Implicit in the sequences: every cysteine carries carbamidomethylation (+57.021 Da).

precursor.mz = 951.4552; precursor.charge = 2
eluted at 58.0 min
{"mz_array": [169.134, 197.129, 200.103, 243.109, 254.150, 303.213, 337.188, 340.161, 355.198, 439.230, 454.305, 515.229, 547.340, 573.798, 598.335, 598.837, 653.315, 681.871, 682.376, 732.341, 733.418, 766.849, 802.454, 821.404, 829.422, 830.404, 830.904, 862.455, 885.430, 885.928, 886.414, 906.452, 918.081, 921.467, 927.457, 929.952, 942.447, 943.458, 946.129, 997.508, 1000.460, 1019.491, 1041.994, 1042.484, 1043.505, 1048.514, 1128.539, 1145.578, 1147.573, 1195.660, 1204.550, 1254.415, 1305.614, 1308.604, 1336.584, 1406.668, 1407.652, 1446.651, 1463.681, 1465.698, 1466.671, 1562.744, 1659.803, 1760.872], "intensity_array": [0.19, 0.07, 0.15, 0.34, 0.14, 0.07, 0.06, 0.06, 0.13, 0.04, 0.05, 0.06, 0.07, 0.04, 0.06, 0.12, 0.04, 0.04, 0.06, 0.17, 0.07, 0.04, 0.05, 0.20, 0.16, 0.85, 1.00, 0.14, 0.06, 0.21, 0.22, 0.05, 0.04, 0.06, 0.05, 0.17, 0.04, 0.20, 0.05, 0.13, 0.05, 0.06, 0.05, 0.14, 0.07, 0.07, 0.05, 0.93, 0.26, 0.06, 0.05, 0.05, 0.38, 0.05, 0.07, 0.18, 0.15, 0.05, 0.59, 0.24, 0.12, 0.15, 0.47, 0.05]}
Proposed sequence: [+43.0058]-AQPVGTCPGEEWMIRK, 99%
Chemical formula: C81H128N24O25S2 | Monoisotopic mass: 1900.8924 Da | Matched intensity: 68% | Protein: Zinc finger protein 467 (ZNF467, Q7Z7K2) | Position in protein: 80-95 | Organism: Homo sapiens | Order not fixed by the main ion series: A1-Q2, G9-E10, M13-I14, R15-K16
Fragment matches: 169.134 = internal PV-CO, 197.129 = internal PV, 243.109 = b2, 254.150 = internal PVG, 303.213 = y2, 340.161 = b3, 355.198 = internal PVGT, 439.230 = b4, 515.229 = internal PVGTC, 547.340 = y4, 653.315 = y10²⁺, 732.341 = y12²⁺, 733.418 = y5, 821.404 = y14-H2O²⁺, 830.404 = y14²⁺, 830.904 = y14²⁺ M+1, 862.455 = y6, 885.430 = y15-H2O²⁺, 885.928 = y15-NH3²⁺, 942.447 = parent-H2O²⁺, 1048.514 = y8, 1128.539 = y9-NH3, 1145.578 = y9, 1305.614 = y10, 1406.668 = y11, 1446.651 = y12-NH3, 1463.681 = y12, 1562.744 = y13, 1659.803 = y14

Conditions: The sample originates from Homo sapiens. Sample conditions: strain: U2OS; treatment: hydroxyurea; time: 24 h; extract: His10-SUMO-2 conjugate purification (denaturing). Protease for the digest: trypsin. Fragmentation technique: HCD.